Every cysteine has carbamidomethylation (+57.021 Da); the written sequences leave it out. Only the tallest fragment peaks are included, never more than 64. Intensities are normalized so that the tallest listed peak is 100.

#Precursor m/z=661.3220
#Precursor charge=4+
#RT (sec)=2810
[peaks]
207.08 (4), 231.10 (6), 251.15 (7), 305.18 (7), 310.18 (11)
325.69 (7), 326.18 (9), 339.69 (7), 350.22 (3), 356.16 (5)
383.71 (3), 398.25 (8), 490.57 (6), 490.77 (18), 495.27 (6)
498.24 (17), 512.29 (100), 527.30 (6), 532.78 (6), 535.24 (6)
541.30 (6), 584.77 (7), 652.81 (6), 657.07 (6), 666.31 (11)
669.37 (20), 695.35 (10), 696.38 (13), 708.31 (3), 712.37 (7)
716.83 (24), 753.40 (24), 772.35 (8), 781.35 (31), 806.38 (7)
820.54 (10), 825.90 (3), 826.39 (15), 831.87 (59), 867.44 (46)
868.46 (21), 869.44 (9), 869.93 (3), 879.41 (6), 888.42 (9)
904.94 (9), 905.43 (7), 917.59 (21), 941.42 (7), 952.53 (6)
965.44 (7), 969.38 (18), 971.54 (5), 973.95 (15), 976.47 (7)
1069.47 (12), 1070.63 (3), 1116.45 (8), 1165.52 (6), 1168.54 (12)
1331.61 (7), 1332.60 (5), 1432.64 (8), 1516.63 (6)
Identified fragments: 310.18: y2 | 498.24: y4 | 826.39: y7 | 941.42: y8 | 1069.47: y9 | 535.24: y9 2+ | 1168.54: y10 | 584.77: y10 2+ | 1331.61: y11 | 666.31: y11 2+ | 1432.64: y12 | 716.83: y12 2+ | 781.35: y13 2+ | 831.87: y14 2+ | 888.42: y15 2+ | 973.95: y17 2+ | 398.25: b4 | 512.29: b5 | 305.18: b6 2+ | 696.38: b7 | 753.40: b8 | 867.44: b9 | 490.77: b10 2+ | 708.31: y12-NH3 2+ | 879.41: y15-H2O 2+ | 965.44: y17-NH3 2+ | 495.27: b5-NH3 | 339.69: b7-H2O 2+ | 532.78: b11-NH3 2+ | 657.07: parent-NH3 4+ | 231.10: internal TE | 356.16: internal NPSG
Leading candidate: ARVANPSGNLTETYVQDRGDGMYK
Estimated probability: 99%
Mods: none
Bond coverage: 16 of 23
Protein match: Filamin-A (FLNA, P21333)
Observed mass: 2641.259 Da
Order not fixed by the main ion series: A1-A4, R18-D20, G21-M22, Y23-K24

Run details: Origin (species): Homo sapiens. The sample: strain: U2OS; treatment: hydroxyurea; time: 2 h; extract: His10-SUMO-2 conjugate purification (denaturing). Digestion: trypsin. Precursors were fragmented using HCD.